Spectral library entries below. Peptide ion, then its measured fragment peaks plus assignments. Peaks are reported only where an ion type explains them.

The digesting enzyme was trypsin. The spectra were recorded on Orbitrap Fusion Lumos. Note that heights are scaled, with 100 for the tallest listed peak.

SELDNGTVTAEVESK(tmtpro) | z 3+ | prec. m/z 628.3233
    201.087   5.7 (internal AE)
    201.123   9.4 (internal TV)
    217.082   21.5 (b2)
    229.118   7.4 (internal LD)
    269.679   9.2 (y2^2+)
    302.134   8.1 (internal TAE)
    305.214   10.2 (cleaved tag)
    451.320   61.1 (y1)
    538.351   100.0 (y2)
    649.384   16.1 (y3-H2O)
    667.394   61.6 (y3)
    700.278   4.6 (b7-NH3)
    717.304   4.5 (b7)
    748.458   4.2 (y4-H2O)
    766.463   15.7 (y4)
    895.506   4.4 (y5)
    899.405   5.6 (b9-H2O)
Conf.: very strong

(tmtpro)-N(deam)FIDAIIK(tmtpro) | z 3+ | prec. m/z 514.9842
    120.080   2.8 (immonium F)
    229.118   8.7 (internal ID)
    282.705   3.1 (y2^2+)
    300.156   1.4 (internal IDA)
    305.213   5.4 (cleaved tag)
    420.240   40.4 (b1)
    451.319   100.0 (y1)
    539.314   2.2 (a2)
    564.403   89.6 (y2)
    567.308   74.8 (b2)
    652.396   2.8 (a3)
    677.486   6.9 (y3)
    680.393   16.2 (b3)
    748.521   2.3 (y4)
    795.418   91.6 (b4)
    838.457   6.8 (a5)
    863.550   2.0 (y5)
    866.455   66.3 (b5)
    951.544   3.3 (a6)
    979.538   9.7 (b6)
Conf.: very strong